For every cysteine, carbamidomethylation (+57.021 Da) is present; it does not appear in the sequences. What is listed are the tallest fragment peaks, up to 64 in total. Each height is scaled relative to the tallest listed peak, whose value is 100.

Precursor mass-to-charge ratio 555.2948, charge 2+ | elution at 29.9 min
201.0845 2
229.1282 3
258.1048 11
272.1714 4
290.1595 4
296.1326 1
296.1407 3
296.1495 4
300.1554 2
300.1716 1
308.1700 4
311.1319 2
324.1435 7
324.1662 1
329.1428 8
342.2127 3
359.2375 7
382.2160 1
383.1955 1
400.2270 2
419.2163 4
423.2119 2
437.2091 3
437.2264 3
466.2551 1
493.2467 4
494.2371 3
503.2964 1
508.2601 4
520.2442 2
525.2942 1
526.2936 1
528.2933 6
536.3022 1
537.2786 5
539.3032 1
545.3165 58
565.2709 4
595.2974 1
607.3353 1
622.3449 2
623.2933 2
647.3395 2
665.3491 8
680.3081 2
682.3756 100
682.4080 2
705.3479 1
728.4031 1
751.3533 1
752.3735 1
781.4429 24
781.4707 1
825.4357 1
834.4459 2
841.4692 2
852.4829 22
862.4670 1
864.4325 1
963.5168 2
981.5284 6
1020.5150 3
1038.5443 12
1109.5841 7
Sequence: AGEAVHWLAR
Estimated confidence: confident, 99%
Modified residues: none
Formula: C50H76N16O13
Theoretical neutral mass: 1108.5778 Da
Intensity explained: 82%
Backbone bonds with an ion: 8 of 9
Assignments:
201.0845 → internal-EA
229.1282 → y2-17
258.1048 → b3
296.1495 → internal-HW-28
300.1554 → internal-EAV
300.1716 → internal-WL
308.1700 → internal-AVH
311.1319 → b4-18
324.1435 → internal-HW
329.1428 → b4
342.2127 → y3-17
359.2375 → y3
423.2119 → internal-VHW
437.2091 → internal-EAVH
437.2264 → internal-HWL
528.2933 → y4-17
537.2786 → a6
545.3165 → y4
565.2709 → b6
665.3491 → y5-17
682.3756 → y5
751.3533 → b7
781.4429 → y6
852.4829 → y7
864.4325 → b8
963.5168 → y8-18
981.5284 → y8
1038.5443 → y9
1109.5841 → p

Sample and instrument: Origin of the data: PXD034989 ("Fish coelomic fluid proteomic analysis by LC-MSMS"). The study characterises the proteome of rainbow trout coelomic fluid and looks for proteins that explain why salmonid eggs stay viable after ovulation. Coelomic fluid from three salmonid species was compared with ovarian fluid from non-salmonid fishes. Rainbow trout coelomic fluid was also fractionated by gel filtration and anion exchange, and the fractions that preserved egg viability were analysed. Protease used: trypsin. The instrument in this experiment was timsTOF Pro.